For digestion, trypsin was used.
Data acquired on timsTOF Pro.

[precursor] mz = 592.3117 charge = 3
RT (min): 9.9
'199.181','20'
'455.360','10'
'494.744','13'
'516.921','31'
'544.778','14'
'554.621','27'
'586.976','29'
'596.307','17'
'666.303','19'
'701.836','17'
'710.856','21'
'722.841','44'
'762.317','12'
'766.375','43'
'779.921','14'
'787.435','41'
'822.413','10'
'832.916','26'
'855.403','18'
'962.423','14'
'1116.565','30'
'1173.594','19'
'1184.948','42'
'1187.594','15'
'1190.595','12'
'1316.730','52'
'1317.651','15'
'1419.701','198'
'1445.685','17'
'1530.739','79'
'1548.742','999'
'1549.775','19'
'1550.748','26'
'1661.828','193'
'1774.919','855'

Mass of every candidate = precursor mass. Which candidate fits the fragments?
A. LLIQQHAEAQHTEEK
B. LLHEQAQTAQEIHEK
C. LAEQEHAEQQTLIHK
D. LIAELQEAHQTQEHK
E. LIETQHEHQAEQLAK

Option E.

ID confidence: very high, 99%
Interpreted peaks: 199.181 = a2, 494.744 = b8++, 516.921 = y13+++, 701.836 = y12-NH3++, 722.841 = b12++, 766.375 = y13-NH3++, 787.435 = y7, 822.413 = y14-H2O++, 1116.565 = b9, 1187.594 = b10, 1190.595 = y10, 1419.701 = y12, 1530.739 = y13-H2O, 1548.742 = y13, 1661.828 = y14, 1774.919 = parent